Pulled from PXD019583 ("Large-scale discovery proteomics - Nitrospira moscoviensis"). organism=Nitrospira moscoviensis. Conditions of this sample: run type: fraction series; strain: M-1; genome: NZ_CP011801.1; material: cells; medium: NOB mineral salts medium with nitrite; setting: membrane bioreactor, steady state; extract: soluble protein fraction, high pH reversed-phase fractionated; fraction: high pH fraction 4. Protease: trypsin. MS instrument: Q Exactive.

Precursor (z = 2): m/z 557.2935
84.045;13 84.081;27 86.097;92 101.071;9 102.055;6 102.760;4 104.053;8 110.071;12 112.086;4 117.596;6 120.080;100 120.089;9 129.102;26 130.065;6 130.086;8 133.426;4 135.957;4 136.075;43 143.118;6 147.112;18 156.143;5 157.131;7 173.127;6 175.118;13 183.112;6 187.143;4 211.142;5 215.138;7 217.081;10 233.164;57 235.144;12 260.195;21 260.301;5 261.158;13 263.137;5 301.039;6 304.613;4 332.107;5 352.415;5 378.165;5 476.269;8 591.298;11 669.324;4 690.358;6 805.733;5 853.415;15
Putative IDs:
  FLYVDTDLK (0.99)
Calculated monoisotopic mass: 1112.5754 Da
Precursor error: -2.6 ppm
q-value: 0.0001
Protein match: Multidrug efflux system protein (NITMOv2_0022, A0A0K2G680)
Neutral mass: 1112.572 Da
Residues whose order the peaks leave open: F1-L2, T6-D7
Peak identities: 147.112 is y1; 260.195 is y2; 476.269 is y4; 591.298 is y5; 690.358 is y6; 853.415 is y7; 261.158 is b2; 129.102 is y1-H2O; 130.086 is y1-NH3; 233.164 is a2; 217.081 is int. DT; 235.144 is int. YV-CO; 263.137 is int. YV; 332.107 is int. DTD; 378.165 is int. YVD; 84.081 is K-NH3 immonium; 86.097 is L/I immonium; 120.080 is F immonium; 136.075 is Y immonium